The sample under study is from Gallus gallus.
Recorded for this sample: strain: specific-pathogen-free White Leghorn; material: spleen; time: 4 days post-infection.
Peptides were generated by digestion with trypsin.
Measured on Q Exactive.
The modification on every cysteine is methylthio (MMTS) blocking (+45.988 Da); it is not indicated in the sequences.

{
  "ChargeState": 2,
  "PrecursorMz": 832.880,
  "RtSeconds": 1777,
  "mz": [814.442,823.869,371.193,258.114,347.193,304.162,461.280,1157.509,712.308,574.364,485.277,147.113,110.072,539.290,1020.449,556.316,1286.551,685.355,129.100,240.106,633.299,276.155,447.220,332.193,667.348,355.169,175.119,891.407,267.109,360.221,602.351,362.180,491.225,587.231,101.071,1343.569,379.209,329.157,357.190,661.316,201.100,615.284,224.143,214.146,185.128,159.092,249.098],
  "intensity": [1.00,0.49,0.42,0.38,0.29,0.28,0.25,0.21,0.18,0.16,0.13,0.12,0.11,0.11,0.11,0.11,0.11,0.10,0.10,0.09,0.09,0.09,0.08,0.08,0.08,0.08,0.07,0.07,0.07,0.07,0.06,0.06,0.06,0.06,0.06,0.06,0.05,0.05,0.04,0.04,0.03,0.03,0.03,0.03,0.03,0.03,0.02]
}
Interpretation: QLHEHETELEDER
Certainty: 99%
Also possible: n/a
Molecular formula: C68H105N21O28 | Theoretical neutral mass: 1663.7438 Da | Explained intensity: 31% | Bonds covered: 8 of 12
Peak assignments: 175.12 [y1 +R]; 304.16 [y2 +E]; 661.32 [y5 +LED]; 891.41 [y7 +TE]; 1020.45 [y8 +E]; 1157.51 [y9 +H]; 1286.55 [y10 +E]; 712.31 [y11++ +H]; 379.21 [b3 +QLH]; 224.14 [b2-H2O]; 362.18 [b3-NH3]; 491.23 [b4-NH3]; 101.07 [a1]; 823.87 [p-H2O++]; 110.07 [imm. H]